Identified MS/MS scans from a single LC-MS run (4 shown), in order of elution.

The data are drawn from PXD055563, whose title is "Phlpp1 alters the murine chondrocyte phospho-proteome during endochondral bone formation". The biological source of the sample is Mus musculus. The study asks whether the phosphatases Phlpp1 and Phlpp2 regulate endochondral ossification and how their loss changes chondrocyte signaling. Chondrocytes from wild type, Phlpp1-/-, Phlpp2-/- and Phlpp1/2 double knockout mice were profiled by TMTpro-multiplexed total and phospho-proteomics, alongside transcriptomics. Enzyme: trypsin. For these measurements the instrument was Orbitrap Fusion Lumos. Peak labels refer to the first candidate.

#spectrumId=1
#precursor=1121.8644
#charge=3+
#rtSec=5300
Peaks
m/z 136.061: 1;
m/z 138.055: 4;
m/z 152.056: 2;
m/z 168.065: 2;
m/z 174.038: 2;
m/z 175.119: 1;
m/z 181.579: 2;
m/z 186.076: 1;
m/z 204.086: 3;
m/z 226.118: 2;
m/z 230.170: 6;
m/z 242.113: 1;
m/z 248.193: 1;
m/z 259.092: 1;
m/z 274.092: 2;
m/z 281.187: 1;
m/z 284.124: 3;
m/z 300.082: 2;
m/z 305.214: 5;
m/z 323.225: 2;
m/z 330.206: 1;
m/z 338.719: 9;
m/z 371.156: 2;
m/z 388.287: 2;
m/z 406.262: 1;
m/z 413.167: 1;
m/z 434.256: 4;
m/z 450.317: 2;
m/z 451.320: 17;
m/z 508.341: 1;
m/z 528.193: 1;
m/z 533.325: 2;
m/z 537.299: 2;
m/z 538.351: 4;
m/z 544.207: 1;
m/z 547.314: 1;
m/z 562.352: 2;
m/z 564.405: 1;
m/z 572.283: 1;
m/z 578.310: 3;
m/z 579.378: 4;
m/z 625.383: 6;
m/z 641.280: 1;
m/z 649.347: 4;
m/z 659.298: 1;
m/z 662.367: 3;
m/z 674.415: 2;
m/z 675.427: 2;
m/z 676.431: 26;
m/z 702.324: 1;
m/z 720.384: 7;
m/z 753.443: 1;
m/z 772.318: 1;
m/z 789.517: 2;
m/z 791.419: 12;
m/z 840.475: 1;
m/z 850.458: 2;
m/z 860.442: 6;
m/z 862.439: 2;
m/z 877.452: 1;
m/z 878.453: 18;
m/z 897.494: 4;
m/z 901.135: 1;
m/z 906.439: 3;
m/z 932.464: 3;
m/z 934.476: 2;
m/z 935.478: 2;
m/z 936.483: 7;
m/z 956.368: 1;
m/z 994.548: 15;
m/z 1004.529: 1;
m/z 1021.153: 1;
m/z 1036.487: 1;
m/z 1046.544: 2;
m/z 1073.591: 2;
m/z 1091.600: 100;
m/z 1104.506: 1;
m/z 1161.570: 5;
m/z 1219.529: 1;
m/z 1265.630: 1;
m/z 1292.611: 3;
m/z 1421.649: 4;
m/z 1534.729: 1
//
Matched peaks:
m/z 242.11: int. PGS
m/z 284.12: int. PAD
m/z 305.21: cleaved tag
m/z 371.16: int. SPAD
m/z 406.26: a(1)
m/z 434.26: b(1)
m/z 451.32: y(1)
m/z 537.30: y(8)-H2O²⁺
m/z 538.35: y(2)
m/z 544.21: int. PADME
m/z 578.31: b(3)
m/z 625.38: y(3)
m/z 649.35: b(4)
m/z 720.38: b(5)
m/z 753.44: y(4)
m/z 791.42: b(6)
m/z 840.48: y(5)
m/z 850.46: a(7)
m/z 860.44: b(7)-H2O
m/z 878.45: b(7)
m/z 897.49: y(6)
m/z 994.55: y(7)
m/z 1036.49: y(16)²⁺
m/z 1046.54: b(9)
m/z 1073.59: y(8)-H2O
m/z 1091.60: y(8)
m/z 1161.57: b(10)
m/z 1292.61: b(11)
m/z 1421.65: b(12)
m/z 1534.73: b(13)
Candidate sequences:
#1 (+304.21)-EGSAAASPADMELDS(+79.97)DVEIPPGSQSSK(+304.21) (99%)
Explained intensity: 64%
Measured neutral mass: 3362.571 Da

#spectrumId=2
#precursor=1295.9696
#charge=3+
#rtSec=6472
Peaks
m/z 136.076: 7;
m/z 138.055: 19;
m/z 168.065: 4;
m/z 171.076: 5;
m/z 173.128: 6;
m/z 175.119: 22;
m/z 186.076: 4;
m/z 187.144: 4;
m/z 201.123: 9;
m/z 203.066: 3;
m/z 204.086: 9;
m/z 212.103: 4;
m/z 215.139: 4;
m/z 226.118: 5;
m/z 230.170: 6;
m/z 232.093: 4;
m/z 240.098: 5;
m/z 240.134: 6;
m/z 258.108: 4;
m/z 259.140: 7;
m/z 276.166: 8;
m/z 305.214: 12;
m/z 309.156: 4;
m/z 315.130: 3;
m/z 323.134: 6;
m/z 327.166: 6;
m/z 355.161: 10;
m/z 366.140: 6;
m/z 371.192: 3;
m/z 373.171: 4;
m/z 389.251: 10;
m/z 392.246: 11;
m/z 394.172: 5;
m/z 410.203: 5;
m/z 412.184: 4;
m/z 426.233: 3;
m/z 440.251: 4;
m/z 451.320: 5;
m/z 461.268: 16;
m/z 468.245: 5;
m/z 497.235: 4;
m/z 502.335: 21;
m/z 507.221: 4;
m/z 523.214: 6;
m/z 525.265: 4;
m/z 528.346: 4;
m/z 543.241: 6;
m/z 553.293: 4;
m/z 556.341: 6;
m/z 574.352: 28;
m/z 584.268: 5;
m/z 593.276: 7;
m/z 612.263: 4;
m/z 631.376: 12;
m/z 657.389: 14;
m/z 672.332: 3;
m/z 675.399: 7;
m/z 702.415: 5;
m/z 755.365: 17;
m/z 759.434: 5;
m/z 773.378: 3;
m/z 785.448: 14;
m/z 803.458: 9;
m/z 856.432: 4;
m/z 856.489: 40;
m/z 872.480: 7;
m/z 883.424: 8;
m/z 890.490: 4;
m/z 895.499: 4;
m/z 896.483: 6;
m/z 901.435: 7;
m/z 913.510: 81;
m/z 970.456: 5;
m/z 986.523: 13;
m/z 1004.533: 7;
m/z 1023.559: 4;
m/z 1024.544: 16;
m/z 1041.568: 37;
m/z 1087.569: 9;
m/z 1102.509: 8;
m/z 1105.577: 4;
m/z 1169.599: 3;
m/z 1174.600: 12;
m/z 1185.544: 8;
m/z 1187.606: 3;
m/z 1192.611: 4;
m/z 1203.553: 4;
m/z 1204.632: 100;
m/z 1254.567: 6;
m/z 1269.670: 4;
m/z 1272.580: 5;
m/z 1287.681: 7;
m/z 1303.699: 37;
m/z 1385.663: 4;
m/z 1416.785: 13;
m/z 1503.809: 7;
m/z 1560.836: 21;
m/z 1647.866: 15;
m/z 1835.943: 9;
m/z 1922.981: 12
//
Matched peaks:
m/z 136.08: imm. Y
m/z 173.13: int. SL-CO
m/z 175.12: y(1)
m/z 187.14: int. LT-CO
m/z 201.12: int. SL
m/z 203.07: int. SD
m/z 212.10: int. GPG
m/z 215.14: int. LT
m/z 226.12: int. PGA
m/z 232.09: int. SGS
m/z 240.10: int. GAE-H2O
m/z 258.11: int. GAE
m/z 259.14: y(2)-NH3
m/z 276.17: y(2)
m/z 305.21: cleaved tag
m/z 355.16: int. PGAE
m/z 371.19: int. GAEL
m/z 373.17: int. LGSD
m/z 389.25: y(3)
m/z 392.25: b(1)
m/z 461.27: b(2)-H3PO4
m/z 468.25: int. PGAEL
m/z 502.34: y(4)
m/z 574.35: b(3)-H3PO4
m/z 631.38: y(5)
m/z 672.33: b(3)
m/z 675.40: b(4)-H3PO4
m/z 702.42: y(6)
m/z 755.37: b(4)-H2O
m/z 759.43: y(7)
m/z 773.38: b(4)
m/z 803.46: b(5)-H3PO4
m/z 856.49: y(8)
m/z 883.42: b(5)-H2O
m/z 890.49: b(6)-H3PO4
m/z 895.50: y(9)-H2O
m/z 896.48: y(9)-NH3
m/z 901.44: b(5)
m/z 913.51: y(9)
m/z 970.46: b(6)-H2O
m/z 1004.53: b(7)-H3PO4
m/z 1023.56: y(10)-H2O
m/z 1024.54: y(10)-NH3
m/z 1041.57: y(10)
m/z 1102.51: b(7)
m/z 1105.58: b(8)-H3PO4
m/z 1185.54: b(8)-H2O
m/z 1187.61: y(11)-NH3
m/z 1192.61: b(9)-H3PO4
m/z 1203.55: b(8)
m/z 1204.63: y(11)
m/z 1272.58: b(9)-H2O
m/z 1303.70: y(12)
m/z 1385.66: b(10)-H2O
m/z 1416.79: y(13)
m/z 1503.81: y(14)
m/z 1560.84: y(15)
m/z 1647.87: y(16)
m/z 1835.94: y(18)
m/z 1922.98: y(19)
Candidate sequences:
#1 (+304.21)-SS(+79.97)LTQSNTSLGSDSTLSSTSGSLVYQGPGAELLTR (99%)
Explained intensity: 75%
Measured neutral mass: 3884.887 Da

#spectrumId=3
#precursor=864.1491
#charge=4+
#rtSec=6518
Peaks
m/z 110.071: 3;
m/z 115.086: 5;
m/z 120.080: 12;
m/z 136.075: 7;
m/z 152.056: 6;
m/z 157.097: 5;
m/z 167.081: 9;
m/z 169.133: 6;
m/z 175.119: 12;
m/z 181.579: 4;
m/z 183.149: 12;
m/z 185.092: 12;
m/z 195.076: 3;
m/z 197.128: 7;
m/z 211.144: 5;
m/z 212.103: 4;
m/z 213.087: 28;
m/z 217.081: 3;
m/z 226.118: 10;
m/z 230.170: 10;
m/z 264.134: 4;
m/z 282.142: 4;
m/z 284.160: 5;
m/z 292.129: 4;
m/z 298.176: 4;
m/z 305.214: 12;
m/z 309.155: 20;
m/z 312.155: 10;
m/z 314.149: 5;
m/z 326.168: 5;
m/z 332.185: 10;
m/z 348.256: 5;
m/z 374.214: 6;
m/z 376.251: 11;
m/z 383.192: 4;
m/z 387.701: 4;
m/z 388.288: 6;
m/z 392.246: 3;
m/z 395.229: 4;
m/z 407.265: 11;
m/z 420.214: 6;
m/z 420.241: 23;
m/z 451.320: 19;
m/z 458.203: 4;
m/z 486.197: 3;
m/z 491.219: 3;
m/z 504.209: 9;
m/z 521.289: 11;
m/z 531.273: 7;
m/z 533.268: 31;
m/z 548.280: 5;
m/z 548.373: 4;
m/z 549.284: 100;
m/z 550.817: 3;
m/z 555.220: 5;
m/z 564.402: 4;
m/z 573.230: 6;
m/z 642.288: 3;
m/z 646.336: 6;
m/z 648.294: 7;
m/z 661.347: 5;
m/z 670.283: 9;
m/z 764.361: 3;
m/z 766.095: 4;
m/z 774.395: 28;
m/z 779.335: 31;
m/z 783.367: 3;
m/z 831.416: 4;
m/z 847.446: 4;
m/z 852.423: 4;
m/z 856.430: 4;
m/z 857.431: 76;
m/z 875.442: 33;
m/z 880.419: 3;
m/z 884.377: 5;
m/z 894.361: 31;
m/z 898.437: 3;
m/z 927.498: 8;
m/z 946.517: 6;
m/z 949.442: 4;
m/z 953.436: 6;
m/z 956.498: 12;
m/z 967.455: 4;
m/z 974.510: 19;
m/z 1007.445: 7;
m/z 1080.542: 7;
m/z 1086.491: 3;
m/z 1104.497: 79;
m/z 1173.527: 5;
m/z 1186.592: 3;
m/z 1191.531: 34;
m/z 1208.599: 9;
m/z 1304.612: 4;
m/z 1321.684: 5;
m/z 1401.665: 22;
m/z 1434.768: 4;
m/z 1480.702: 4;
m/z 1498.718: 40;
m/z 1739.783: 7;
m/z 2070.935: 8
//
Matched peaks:
m/z 120.08: imm. F
m/z 157.10: int. PS-CO
m/z 167.08: int. PS-H2O
m/z 169.13: int. VP-CO
m/z 175.12: y(1)
m/z 183.15: int. PL-CO
m/z 185.09: int. PS
m/z 197.13: int. VP
m/z 211.14: int. PL
m/z 213.09: int. PD
m/z 217.08: int. DT
m/z 226.12: int. PQ
m/z 284.16: int. VPS
m/z 292.13: int. SFG
m/z 298.18: int. TVP
m/z 305.21: cleaved tag
m/z 312.16: int. VPD
m/z 326.17: int. PID
m/z 392.25: a(1)
m/z 395.23: int. PPLS
m/z 420.24: b(1)
m/z 504.21: int. PSFGD
m/z 521.29: a(2)
m/z 531.27: b(2)-H2O
m/z 533.27: y(4)
m/z 549.28: b(2)
m/z 646.34: b(3)
m/z 648.29: y(5)
m/z 774.40: b(4)
m/z 779.34: y(6)
m/z 847.45: a(5)
m/z 857.43: b(5)-H2O
m/z 875.44: b(5)
m/z 894.36: y(7)
m/z 946.52: a(6)
m/z 956.50: b(6)-H2O
m/z 974.51: b(6)
m/z 1007.45: y(8)
m/z 1086.49: y(9)-H2O
m/z 1104.50: y(9)
m/z 1173.53: y(10)-H2O
m/z 1186.59: b(8)
m/z 1191.53: y(10)
m/z 1304.61: y(11)
m/z 1401.67: y(12)
m/z 1480.70: y(13)-H2O
m/z 1498.72: y(13)
m/z 1739.78: y(16)-H3PO4
m/z 2070.94: y(19)-H3PO4
Candidate sequences:
#1 (+304.21)-DEPQTVPDVPSFGDS(+79.97)PPLSPIDMDTQER (85%)
#2 (+304.21)-DEPQTVPDVPS(+79.97)FGDSPPLSPIDMDTQER (15%)
The fragments leave the site open.
Explained intensity: 74%
Measured neutral mass: 3452.567 Da

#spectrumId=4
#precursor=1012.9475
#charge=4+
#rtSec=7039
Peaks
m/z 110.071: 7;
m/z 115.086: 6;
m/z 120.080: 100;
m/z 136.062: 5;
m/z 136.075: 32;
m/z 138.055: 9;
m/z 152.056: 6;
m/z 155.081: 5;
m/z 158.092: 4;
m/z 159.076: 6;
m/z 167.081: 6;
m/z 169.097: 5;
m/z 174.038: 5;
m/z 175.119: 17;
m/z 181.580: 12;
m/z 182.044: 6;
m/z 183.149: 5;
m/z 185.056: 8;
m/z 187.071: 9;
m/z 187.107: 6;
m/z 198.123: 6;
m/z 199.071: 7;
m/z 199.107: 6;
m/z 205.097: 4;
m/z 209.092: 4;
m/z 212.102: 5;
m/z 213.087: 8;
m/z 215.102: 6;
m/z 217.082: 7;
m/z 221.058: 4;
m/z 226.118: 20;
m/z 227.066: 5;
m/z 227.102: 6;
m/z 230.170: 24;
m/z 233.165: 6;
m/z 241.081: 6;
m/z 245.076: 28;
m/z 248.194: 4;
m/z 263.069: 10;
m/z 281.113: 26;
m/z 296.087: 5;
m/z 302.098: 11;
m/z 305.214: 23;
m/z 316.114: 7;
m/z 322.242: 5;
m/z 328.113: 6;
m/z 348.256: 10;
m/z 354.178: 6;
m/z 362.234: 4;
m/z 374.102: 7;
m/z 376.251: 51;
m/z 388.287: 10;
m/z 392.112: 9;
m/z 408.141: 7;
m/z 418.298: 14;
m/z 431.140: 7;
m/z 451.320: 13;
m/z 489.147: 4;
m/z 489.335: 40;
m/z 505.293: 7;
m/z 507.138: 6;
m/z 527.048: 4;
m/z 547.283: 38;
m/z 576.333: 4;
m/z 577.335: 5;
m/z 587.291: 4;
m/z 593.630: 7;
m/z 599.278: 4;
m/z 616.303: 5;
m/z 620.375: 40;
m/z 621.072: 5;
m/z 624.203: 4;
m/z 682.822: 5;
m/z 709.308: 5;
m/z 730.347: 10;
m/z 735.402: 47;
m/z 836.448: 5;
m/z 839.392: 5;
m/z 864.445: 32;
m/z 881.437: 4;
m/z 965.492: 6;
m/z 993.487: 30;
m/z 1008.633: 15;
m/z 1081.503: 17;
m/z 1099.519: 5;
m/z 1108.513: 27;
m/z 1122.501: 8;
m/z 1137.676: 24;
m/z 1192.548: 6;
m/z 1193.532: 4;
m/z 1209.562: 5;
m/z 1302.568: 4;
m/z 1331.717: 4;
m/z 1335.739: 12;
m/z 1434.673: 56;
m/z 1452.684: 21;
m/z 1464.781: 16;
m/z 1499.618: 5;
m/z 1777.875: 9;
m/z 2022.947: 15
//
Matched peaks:
m/z 120.08: imm. F
m/z 136.08: imm. Y
m/z 158.09: y(1)-NH3
m/z 159.08: int. DA-CO
m/z 175.12: y(1)
m/z 187.07: int. DA
m/z 187.11: int. DV-CO
m/z 198.12: int. PQ-CO
m/z 205.10: int. GF
m/z 215.10: int. DV
m/z 217.08: int. DE-CO
m/z 226.12: int. PQ
m/z 227.07: int. DE-H2O
m/z 245.08: int. DE
m/z 263.07: int. DM(+15.99)
m/z 302.10: int. DAD
m/z 305.21: cleaved tag
m/z 316.11: int. ADE
m/z 348.26: a(1)
m/z 354.18: int. PQQ
m/z 374.10: int. EDM(+15.99)-H2O
m/z 376.25: b(1)
m/z 392.11: int. EDM(+15.99)
m/z 408.14: int. DEY
m/z 431.14: int. DADE
m/z 489.15: int. DEED
m/z 489.34: b(2)
m/z 507.14: int. DM(+15.99)ED
m/z 547.28: y(5)
m/z 616.30: y(6)-H3PO4
m/z 620.38: b(3)
m/z 730.35: y(7)-H3PO4
m/z 735.40: b(4)
m/z 836.45: a(5)
m/z 864.45: b(5)
m/z 965.49: a(6)
m/z 993.49: b(6)
m/z 1081.50: y(10)-H3PO4
m/z 1108.51: b(7)
m/z 1209.56: y(11)-H3PO4
m/z 1434.67: y(13)-H3PO4
m/z 1499.62: b(10)
Candidate sequences:
#1 (+304.21)-ALMDEEDM(+15.99)EDVVDADEYLIPQQGFFNS(+79.97)PSTSR (90%)
Explained intensity: 63%
Measured neutral mass: 4047.761 Da